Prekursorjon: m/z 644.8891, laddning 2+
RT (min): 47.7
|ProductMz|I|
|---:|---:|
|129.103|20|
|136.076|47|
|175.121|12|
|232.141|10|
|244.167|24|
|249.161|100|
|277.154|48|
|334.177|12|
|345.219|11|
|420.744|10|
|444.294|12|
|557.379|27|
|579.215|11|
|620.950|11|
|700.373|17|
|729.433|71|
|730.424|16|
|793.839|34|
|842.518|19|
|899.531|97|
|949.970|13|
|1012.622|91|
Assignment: YLLGLGDLLVGR - 99%
PTMs: none
Formula: C60H101N15O16
Precursor mass error: +6.6 ppm
Explained intensity: 75%
Bonds covered: 8 of 11
Protein match: Adenylyltransferase and sulfurtransferase (SAMN02745219_01161, A0A1M6EAI1)
Ion assignments:
mz,ion
175.121,y1 +R
232.141,y2 +G
444.294,y4 +LV
557.379,y5 +L
729.433,y7 +GD
842.518,y8 +L
899.531,y9 +G
1012.622,y10 +L
277.154,b2 +YL
249.161,a2
136.076,immonium Y

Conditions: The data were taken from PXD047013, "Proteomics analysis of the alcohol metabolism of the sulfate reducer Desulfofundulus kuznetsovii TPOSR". organism=Desulfofundulus sp. TPOSR. Conditions of this sample: strain: TPOSR (DSM 110707); genome: GCF_011393055.1; material: cells; treatment: lactate (20 mM) as electron donor; time: mid-exponential phase. Proteins were digested with trypsin. Measured on Orbitrap Exploris 480 (HCD).